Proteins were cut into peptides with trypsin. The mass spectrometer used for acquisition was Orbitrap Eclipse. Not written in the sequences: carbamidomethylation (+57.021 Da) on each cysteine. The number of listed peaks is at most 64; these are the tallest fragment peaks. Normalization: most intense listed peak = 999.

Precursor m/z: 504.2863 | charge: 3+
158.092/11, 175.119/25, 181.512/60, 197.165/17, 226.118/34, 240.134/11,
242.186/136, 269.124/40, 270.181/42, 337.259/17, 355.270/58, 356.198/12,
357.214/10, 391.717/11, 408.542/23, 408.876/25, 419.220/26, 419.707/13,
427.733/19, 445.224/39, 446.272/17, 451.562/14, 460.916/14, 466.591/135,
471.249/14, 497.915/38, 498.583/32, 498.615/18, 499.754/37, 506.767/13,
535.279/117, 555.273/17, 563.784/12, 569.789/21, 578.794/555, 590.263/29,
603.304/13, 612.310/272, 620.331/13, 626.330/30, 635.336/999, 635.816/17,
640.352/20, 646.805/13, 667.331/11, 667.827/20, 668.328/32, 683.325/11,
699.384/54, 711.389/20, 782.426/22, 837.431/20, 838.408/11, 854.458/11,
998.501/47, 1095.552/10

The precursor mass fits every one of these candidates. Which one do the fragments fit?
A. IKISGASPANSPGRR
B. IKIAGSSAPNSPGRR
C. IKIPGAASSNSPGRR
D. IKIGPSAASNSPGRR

Option A, IKISGASPANSPGRR.

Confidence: confident
Labelled peaks:
* 175.119 = y1
* 854.458 = y8
* 427.733 = y8^2
* 471.249 = y9^2
* 506.767 = y10^2
* 535.279 = y11^2
* 578.794 = y12^2
* 635.336 = y13^2
* 699.384 = y14^2
* 466.591 = y14^3
* 242.186 = b2
* 355.270 = b3
* 158.092 = y1-17
* 837.431 = y8-17
* 419.220 = y8-17^2
* 569.789 = y12-18^2
* 626.330 = y13-18^2
* 337.259 = b3-18
* 498.615 = precursor-17^3